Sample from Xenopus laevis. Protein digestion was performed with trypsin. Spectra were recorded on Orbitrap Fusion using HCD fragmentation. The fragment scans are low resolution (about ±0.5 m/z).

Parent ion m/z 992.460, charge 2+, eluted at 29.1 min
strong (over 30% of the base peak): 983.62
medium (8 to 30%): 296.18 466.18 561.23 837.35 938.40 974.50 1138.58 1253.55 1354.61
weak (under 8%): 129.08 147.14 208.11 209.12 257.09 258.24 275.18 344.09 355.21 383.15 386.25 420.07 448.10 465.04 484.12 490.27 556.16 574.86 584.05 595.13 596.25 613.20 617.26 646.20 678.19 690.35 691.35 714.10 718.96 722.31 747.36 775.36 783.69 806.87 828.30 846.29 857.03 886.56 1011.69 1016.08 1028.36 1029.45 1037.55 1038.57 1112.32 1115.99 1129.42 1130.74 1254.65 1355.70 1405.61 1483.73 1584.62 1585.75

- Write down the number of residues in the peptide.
  18 amino acid residues.

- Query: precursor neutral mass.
  Applying (m/z − 1.00728) × 2 yields 1982.905 Da.

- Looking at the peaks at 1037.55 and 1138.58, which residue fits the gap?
  Here the gap is 101.03, a match for threonine (T) with its residue mass of 101.05.

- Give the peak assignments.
  147.14 y(1) +K, 275.18 y(2) +Q, 490.27 y(4) +SQ, 561.23 y(5) +A, 690.35 y(6) +E, 837.35 y(7) +F, 938.40 y(8) +T, 1037.55 y(9) +V, 1138.58 y(10) +T, 1253.55 y(11) +D, 1354.61 y(12) +T, 1483.73 y(13) +E, 1584.62 y(14) +T, 846.29 b(8), 129.08 y(1)-H2O, 257.09 y(2)-H2O, 386.25 y(3)-NH3, 208.11 b(2)-H2O, 296.18 b(3)-NH3, 383.15 b(4)-NH3, 484.12 b(5)-NH3, 613.20 b(6)-NH3, 828.30 b(8)-H2O, 1028.36 b(10)-H2O, 1129.42 b(11)-H2O, 1405.61 b(13)-H2O, 983.62 precursor-H2O 2+, 691.35 y(6) isotope, 1038.57 y(9) isotope, 1254.65 y(11) isotope, 1355.70 y(12) isotope, 1585.75 y(14) isotope

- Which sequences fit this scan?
  1) QPSSTETDTVTFEASQQK	very high